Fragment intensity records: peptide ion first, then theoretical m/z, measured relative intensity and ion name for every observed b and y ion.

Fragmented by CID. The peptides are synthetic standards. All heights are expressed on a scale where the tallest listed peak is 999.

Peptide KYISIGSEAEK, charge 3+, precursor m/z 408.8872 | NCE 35
(620.2886, 999) y6,
(492.2816, 906) b4,
(310.6479, 711) y6++,
(605.3657, 601) b5,
(246.6445, 264) b4++,
(331.6972, 251) b6++,
(563.2672, 232) y5,
(475.2531, 205) b9++,
(476.2351, 194) y4,
(539.7744, 167) b10++,
(347.1925, 152) y3,
(375.2133, 135) b7++,
(367.1900, 126) y7++,
(282.1372, 125) y5++,
(303.1865, 107) b5++,
(439.7346, 101) b8++,
(662.3872, 80) b6,
(147.1128, 73) y1,
(548.7797, 69) y10++,
(276.1554, 37) y2,
(292.1656, 26) b2,
(467.2480, 21) y9++,
(238.6212, 17) y4++,
(733.3727, 15) y7,
(749.4192, 8) b7,
(174.0999, 8) y3++,
(405.2496, 5) b3,
(138.5813, 4) y2++,
(203.1284, 2) b3++,
(949.4989, 2) b9,
(820.4047, 2) y8,
(878.4618, 1) b8,
(410.7060, 1) y8++,
(933.4888, 1) y9

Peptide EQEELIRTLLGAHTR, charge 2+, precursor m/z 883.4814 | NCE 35
(818.9601, 999) y14++,
(625.8882, 550) y11++,
(690.4095, 431) y12++,
(868.4999, 348) y8,
(541.2841, 214) y5,
(754.9308, 191) y13++,
(1353.7373, 167) b12,
(654.3682, 162) y6,
(1225.6787, 150) b10,
(767.4523, 143) y7,
(796.4255, 128) b14++,
(745.9017, 107) b13++,
(1591.8439, 87) b14,
(898.4629, 71) b7,
(1112.5946, 64) b9,
(484.2627, 62) y4,
(413.2256, 55) y3,
(1490.7961, 54) b13,
(1282.7002, 52) b11,
(569.3462, 42) y10++,
(629.2777, 38) b5,
(276.1666, 30) y2,
(512.8041, 28) y9++,
(742.3618, 25) b6,
(999.5106, 22) b8,
(1024.6011, 22) y9,
(613.3430, 20) b10++,
(387.1510, 17) b3,
(1508.8544, 16) y13,
(516.1936, 16) b4,
(449.7351, 15) b7++,
(1137.6851, 14) y10,
(258.1085, 14) b2,
(500.2589, 11) b8++,
(384.2298, 9) y7++,
(677.3723, 7) b12++,
(1250.7692, 3) y11,
(1379.8118, 2) y12

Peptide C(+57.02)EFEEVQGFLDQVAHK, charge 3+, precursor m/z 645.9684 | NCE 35
(750.3781, 999) y13++,
(685.8568, 613) y12++,
(697.3628, 423) y6,
(290.0805, 366) b2,
(810.4468, 360) y7,
(1014.5367, 359) y9,
(507.7720, 313) y9++,
(621.3355, 259) y11++,
(437.1489, 245) b3,
(888.4336, 190) y15++,
(695.2341, 189) b5,
(979.3826, 151) b8,
(895.3961, 146) b15++,
(794.3026, 138) b6,
(582.3358, 132) y5,
(571.8013, 125) y10++,
(566.1915, 109) b4,
(355.2088, 95) y3,
(291.6715, 88) y5++,
(957.5153, 88) y8,
(479.2613, 80) y8++,
(1126.4509, 79) b9,
(454.2773, 79) y4,
(284.1717, 75) y2,
(922.3611, 74) b7,
(405.7271, 61) y7++,
(1142.5953, 55) y10,
(349.1850, 36) y6++,
(1354.5620, 22) b11,
(1241.6637, 19) y11,
(1239.5350, 11) b10,
(1482.6206, 5) b12,
(1370.7063, 3) y12,
(1652.7261, 3) b14,
(1581.6890, 1) b13

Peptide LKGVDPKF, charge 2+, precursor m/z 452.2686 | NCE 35
(513.3031, 999) b5,
(391.2340, 965) y3,
(662.3508, 190) y6,
(242.1863, 62) b2,
(738.4509, 40) b7,
(369.7291, 34) b7++,
(395.7265, 34) y7++,
(398.2762, 21) b4,
(166.0863, 19) y1,
(506.2609, 13) y4,
(294.1812, 10) y2,
(605.3293, 4) y5,
(610.3559, 4) b6,
(299.2078, 2) b3,
(790.4457, 1) y7,
(305.6816, 1) b6++,
(257.1552, 1) b5++

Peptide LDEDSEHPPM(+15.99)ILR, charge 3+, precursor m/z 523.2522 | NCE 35
(670.3192, 999) y11++,
(727.8326, 472) y12++,
(229.1183, 168) b2,
(605.7979, 149) y10++,
(548.2844, 134) y9++,
(548.3225, 134) y4,
(504.7684, 68) y8++,
(371.7177, 61) y6++,
(201.1472, 58) y3++,
(440.2471, 53) y7++,
(742.4280, 44) y6,
(358.1609, 36) b3,
(473.1878, 28) b4,
(826.3214, 17) b7,
(645.3752, 9) y5,
(401.2871, 9) y3,
(413.6643, 7) b7++,
(560.2198, 7) b5,
(689.2625, 5) b6,
(175.1190, 4) y1,
(510.7171, 3) b9++,
(640.7768, 3) b11++,
(323.1913, 3) y5++,
(462.1907, 2) b8++,
(697.3188, 2) b12++,
(274.6649, 2) y4++,
(879.4869, 1) y7,
(288.2030, 1) y2,
(923.3741, 1) b8,
(1167.4623, 1) b10,
(1280.5464, 1) b11